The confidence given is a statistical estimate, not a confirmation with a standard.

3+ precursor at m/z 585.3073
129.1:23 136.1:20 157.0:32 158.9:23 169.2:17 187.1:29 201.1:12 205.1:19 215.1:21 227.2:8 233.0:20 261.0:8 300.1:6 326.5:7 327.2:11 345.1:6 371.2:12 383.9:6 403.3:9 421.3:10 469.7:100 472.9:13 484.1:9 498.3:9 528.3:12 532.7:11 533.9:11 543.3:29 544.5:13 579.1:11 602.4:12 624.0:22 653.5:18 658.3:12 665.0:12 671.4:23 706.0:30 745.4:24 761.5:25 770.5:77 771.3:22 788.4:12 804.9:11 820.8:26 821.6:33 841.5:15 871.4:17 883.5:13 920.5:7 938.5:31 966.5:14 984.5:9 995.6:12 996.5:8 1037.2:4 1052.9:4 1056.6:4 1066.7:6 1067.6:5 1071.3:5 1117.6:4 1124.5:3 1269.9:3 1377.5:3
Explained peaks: y5 = 658.3, y6 +S = 745.4, y8 +HL = 995.6, y8^2 = 498.3, y9 +A = 1066.7, y12^2 +SEQ = 706.0, y13^2 +E = 770.5, y14^2 +T = 820.8, b2 +LT = 215.1, y1-18 = 157.0, y4-17 = 528.3, y7-17 = 841.5, y11-18^2 = 653.5, y13-18^2 = 761.5, b6-17 = 671.4, b7-18^2 = 371.2, a2 = 187.1, a4 = 403.3, y8+i = 996.5, y9+i = 1067.6
Candidate peptides: {"LTESEQAHLSLELQR": "high"}
Monoisotopic mass: 1752.9006 Da | Intensity explained: 39% | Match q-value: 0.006 | Protein match: Nuclear receptor-binding factor 2 (Nrbf2, Q8VCQ3) | Residues: 47-61 | Observed mass: 1752.900 Da | Residues the ladder does not order: S4-Q6, H8-L9, L11-R15

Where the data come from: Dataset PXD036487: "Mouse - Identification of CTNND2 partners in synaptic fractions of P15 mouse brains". Taxonomy: Mus musculus. Conditions of this sample: strain: Swiss; material: brain synaptic membrane fraction; time: postnatal day 15. Protease: trypsin. How were the spectra acquired? On Orbitrap Fusion, using HCD. Fragment tolerance: 0.5 m/z.